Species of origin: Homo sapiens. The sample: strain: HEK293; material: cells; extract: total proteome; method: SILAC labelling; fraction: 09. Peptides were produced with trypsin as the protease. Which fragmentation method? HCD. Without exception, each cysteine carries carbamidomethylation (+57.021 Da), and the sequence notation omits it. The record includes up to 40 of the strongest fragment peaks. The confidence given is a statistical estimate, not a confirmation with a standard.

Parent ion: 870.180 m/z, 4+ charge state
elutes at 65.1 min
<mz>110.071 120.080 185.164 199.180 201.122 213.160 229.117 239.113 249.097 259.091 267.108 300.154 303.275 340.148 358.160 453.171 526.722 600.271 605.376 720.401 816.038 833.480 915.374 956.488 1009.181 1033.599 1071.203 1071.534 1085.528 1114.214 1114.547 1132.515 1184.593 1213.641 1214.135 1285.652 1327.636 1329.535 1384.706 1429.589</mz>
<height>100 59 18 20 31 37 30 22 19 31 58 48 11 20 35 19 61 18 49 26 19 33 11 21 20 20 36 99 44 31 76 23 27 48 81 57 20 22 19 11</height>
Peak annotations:
605.376  y5
720.401  y6 +D
833.480  y7 +L
1033.599  y9 +SI
1213.641  y22^2
1009.181  y28^3
1071.203  y30^3 +AD
1114.214  y31^3 +E
267.108  b2 +HE
453.171  b4 +AD
526.722  b10^2
249.097  b2-H2O
239.113  a2
201.122  int. SI
229.117  int. LD
300.154  int. ALD
110.071  immonium H
120.080  immonium F
1071.534  y30^3 13C
1114.547  y31^3 13C
1214.135  y22^2 13C
Matches:
1) HEADSSPRGDPESPRPPALDDAFSILDLFLGR (0.90)
Formula: C152H233N43O51
Source protein: HCLS1-associated protein X-1 (HAX1, O00165)
Protein positions: 243-274
Order taken from the database: A3-D4, S5-D10, P11-F23, S24-I25, L28-R32